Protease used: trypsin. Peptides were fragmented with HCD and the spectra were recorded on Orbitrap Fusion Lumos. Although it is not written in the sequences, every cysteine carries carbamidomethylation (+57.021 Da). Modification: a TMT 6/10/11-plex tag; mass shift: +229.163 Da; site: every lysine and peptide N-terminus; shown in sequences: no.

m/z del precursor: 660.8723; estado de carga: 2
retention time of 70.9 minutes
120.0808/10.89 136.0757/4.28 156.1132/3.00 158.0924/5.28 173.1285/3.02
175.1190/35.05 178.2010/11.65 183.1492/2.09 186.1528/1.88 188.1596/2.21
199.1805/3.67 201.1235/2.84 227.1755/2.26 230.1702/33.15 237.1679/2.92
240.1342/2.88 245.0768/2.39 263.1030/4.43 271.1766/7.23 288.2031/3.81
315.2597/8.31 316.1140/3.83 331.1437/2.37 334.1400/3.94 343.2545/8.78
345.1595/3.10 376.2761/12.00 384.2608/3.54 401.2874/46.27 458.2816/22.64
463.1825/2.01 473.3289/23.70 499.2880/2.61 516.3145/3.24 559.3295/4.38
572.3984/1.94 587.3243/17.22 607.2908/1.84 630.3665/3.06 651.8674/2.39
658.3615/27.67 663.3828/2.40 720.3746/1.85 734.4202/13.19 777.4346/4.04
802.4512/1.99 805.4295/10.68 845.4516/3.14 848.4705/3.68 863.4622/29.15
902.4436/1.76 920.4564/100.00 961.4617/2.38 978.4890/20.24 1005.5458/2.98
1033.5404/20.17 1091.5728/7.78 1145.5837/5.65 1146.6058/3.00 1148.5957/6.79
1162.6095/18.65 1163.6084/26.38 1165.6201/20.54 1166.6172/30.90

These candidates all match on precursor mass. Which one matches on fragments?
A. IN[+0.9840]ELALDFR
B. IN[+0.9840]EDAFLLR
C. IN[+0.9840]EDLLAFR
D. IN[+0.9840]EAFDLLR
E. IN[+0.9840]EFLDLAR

Option D: IN[+0.9840]EAFDLLR. Tally of matched b and y ions: 8 for A, 12 for B, 8 for C, 15 for D and 8 for E.

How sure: almost certain, 99%
Peaks accounted for:
* 175.1190 = y1
* 288.2031 = y2
* 401.2874 = y3
* 516.3145 = y4
* 663.3828 = y5
* 734.4202 = y6
* 863.4622 = y7
* 978.4890 = y8
* 343.2545 = b1
* 458.2816 = b2
* 587.3243 = b3
* 658.3615 = b4
* 805.4295 = b5
* 920.4564 = b6
* 1033.5404 = b7
* 158.0924 = y1-NH3
* 271.1766 = y2-NH3
* 384.2608 = y3-NH3
* 499.2880 = y4-NH3
* 845.4516 = y7-H2O
* 961.4617 = y8-NH3
* 902.4436 = b6-H2O
* 315.2597 = a1
* 559.3295 = a3
* 630.3665 = a4
* 777.4346 = a5
* 1005.5458 = a7
* 651.8674 = prec-H2O++
* 199.1805 = LL-CO internal
* 227.1755 = LL internal
* 245.0768 = N[+0.9840]E internal
* 263.1030 = FD internal
* 316.1140 = N[+0.9840]EA internal
* 334.1400 = AFD internal
* 463.1825 = N[+0.9840]EAF internal
* 120.0808 = immonium F
* 230.1702 = tag ion